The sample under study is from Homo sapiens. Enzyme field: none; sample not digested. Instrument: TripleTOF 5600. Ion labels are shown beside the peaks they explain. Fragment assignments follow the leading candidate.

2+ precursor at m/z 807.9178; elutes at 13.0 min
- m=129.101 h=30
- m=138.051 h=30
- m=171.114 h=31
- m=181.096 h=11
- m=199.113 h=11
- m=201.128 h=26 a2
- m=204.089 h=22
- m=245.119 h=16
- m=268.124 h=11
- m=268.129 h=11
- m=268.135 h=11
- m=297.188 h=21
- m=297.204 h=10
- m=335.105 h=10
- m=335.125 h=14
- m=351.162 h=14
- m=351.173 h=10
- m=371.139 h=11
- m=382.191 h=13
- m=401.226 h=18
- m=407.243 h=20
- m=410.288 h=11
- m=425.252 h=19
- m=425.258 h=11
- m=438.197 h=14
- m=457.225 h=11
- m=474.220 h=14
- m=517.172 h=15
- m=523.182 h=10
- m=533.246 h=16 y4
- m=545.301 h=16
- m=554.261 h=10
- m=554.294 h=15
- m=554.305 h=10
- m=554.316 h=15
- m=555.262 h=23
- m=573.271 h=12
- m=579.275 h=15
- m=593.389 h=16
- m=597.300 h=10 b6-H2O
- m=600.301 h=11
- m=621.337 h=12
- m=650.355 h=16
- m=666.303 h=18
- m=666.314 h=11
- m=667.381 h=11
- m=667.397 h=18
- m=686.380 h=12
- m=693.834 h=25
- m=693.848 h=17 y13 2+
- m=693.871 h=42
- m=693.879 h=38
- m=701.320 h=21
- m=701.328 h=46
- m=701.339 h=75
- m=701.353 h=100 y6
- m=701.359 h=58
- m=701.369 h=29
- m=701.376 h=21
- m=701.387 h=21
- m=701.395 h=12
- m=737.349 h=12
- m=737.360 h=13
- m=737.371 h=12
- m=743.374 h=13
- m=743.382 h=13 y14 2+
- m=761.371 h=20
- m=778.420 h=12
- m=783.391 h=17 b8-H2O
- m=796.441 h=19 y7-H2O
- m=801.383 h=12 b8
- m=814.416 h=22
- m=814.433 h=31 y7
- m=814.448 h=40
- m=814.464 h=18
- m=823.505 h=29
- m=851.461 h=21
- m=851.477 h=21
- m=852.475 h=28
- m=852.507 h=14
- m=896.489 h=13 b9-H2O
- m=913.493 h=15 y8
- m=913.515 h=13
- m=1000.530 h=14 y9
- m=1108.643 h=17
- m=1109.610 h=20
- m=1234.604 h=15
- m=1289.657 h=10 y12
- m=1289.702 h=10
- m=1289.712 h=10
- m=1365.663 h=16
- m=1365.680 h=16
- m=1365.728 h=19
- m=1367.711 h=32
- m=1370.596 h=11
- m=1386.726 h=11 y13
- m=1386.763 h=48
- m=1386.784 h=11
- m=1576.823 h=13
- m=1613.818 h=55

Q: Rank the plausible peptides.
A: EVPTSTSVLPAKQEE - confident, 99%